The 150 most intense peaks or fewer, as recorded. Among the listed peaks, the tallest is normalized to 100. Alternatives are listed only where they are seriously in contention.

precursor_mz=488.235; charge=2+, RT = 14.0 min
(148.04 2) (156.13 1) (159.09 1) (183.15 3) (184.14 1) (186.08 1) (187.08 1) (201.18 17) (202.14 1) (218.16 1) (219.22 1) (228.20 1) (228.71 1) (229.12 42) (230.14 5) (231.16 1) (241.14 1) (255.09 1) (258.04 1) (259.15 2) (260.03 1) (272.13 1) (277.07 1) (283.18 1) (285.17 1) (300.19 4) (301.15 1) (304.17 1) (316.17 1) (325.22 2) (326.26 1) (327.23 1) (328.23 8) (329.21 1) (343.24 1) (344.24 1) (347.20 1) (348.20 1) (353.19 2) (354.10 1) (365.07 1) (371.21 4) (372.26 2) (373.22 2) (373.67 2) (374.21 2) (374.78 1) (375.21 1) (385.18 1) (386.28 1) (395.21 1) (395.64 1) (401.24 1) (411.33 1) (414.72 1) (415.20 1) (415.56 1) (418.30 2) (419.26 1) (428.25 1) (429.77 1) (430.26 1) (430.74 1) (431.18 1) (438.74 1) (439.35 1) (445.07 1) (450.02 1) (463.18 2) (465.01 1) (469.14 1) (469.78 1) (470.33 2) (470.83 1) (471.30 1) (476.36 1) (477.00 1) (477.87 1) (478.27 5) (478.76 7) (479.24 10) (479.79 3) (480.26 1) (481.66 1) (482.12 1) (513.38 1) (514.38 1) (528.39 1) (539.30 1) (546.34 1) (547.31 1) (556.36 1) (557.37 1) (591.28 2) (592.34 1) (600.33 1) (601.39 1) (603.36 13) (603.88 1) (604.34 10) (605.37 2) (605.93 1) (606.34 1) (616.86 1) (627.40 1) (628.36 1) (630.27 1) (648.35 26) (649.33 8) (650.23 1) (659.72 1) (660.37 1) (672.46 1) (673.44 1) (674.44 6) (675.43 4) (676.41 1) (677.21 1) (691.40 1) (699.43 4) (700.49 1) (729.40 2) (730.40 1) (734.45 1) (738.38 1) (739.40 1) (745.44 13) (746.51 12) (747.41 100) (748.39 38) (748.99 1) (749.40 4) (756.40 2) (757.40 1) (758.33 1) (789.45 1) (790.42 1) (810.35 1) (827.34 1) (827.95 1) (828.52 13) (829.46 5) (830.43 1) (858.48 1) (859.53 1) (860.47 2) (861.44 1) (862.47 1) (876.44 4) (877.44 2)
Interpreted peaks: 747.41 y7 | 229.12 b2 | 748.39 y7 iso1 | 648.35 y6 | 201.18 a2 | 828.52 b8 | 479.24 p-H2O(2+) | 649.33 y6 iso1 | 328.23 b3 | 829.46 b8 iso1 | 876.44 y8 | 300.19 a3 | 699.43 b7 | 148.04 y1 | 877.44 y8 iso1 | 700.49 b7 iso1
Ranking: {"VEVGKGEEE": "99%"}
Formula: C40H66N10O18
Calculated monoisotopic mass: 974.4557 Da
Bonds covered: 5 of 8
Species: Bifidobacterium longum
Residues whose order the peaks leave open: G4-E7

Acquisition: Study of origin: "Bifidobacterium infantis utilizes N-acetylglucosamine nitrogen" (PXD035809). The study covers Bifidobacterium longum subsp. infantis and Bifidobacterium longum subsp. infantis ATCC 15697 = JCM 1222 = DSM 20088. The sample: strain: ATCC 15697 (UMA 272); material: cells; medium: modified MRS with L-cysteine 0.03% only; time: mid-exponential phase. Digestion enzyme: trypsin. Analysis was carried out on Orbitrap Fusion. Low-resolution MS/MS; allow 0.5 m/z on fragment masses.